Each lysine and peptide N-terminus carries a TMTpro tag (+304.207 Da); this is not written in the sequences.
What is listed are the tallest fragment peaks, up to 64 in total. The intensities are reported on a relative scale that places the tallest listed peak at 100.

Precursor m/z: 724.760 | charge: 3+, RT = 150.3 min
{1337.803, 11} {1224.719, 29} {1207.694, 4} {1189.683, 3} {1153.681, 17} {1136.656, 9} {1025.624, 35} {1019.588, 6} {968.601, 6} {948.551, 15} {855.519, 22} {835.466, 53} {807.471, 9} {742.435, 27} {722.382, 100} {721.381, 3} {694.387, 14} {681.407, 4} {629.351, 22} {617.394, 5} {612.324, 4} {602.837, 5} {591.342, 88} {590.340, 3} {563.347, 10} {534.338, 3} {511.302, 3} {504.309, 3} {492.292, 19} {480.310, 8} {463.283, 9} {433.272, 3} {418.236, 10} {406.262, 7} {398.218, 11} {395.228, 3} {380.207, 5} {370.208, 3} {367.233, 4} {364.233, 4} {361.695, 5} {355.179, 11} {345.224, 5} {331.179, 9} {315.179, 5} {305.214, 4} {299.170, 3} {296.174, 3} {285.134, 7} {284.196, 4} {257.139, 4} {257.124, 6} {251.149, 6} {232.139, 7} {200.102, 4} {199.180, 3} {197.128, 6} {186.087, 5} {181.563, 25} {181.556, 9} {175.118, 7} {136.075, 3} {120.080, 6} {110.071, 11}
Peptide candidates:
- TGQMLLAQGLILHFLGR (99%)
Mods: only the fixed ones; Calculated mass: 2171.2574 Da; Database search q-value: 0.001; Taxon: Homo sapiens; Order not fixed by the main ion series: none
Peaks accounted for:
110.071 immonium H
120.080 immonium F
175.118 y1
186.087 GQ internal
200.102 AQ internal
232.139 y2
251.149 LH internal
257.124 AQG internal
257.139 HF-CO internal
284.196 GLI internal
285.134 HF internal
299.170 QGL internal
305.214 tag ion
315.179 y5++
345.224 y3
364.233 ILH internal
370.208 LAQG internal
398.218 LHF internal
406.262 b1
463.283 b2
492.292 y4
511.302 ILHF internal
563.347 a3
591.342 b3
612.324 y5-NH3
629.351 y5
694.387 a4
722.382 b4
742.435 y6
807.471 a5
835.466 b5
855.519 y7
948.551 b6
968.601 y8
1019.588 b7
1025.624 y9
1136.656 y10-NH3
1153.681 y10
1207.694 y11-NH3
1224.719 y11
1337.803 y12

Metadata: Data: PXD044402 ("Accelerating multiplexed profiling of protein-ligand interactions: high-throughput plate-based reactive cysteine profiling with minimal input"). The sample was taken from Homo sapiens. Digest: trypsin. MS instrument: Orbitrap Eclipse | fragmentation: HCD.